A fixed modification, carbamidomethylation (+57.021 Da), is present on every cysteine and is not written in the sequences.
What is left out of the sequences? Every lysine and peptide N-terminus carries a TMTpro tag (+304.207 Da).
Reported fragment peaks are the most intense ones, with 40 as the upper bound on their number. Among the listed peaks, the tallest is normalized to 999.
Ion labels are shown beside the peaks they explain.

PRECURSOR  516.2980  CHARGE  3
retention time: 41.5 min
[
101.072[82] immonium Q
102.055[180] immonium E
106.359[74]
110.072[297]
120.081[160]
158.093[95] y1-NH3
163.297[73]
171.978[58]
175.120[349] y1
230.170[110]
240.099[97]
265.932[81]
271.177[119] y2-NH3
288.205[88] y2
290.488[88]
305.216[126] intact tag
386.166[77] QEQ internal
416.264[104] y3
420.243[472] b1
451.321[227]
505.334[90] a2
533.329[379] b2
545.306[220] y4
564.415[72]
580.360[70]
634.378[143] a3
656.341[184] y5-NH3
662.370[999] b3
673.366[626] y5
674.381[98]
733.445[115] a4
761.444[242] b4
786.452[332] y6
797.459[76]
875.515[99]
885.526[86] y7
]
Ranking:
- DIEVLQEQIR (prob. 99%)
Theoretical neutral mass: 1545.8687 Da
Error: +2.2 ppm
Explained intensity: 75%
Backbone bonds with an ion: 9 of 9
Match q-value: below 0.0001
From protein: Protein FAM81A (Fam81a, Q3UXZ6)
Residues: 93-102
Organism: Mus musculus
Order not fixed by the main ion series: none

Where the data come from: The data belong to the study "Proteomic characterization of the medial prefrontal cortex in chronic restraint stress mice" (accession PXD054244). Species of origin: Mus musculus. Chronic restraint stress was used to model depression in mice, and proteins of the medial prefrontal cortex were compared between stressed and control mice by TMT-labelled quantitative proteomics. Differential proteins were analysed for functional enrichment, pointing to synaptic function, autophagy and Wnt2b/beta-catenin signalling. Sample conditions: material: medial prefrontal cortex. Proteins were digested with trypsin. The spectra were recorded on Orbitrap Fusion Lumos.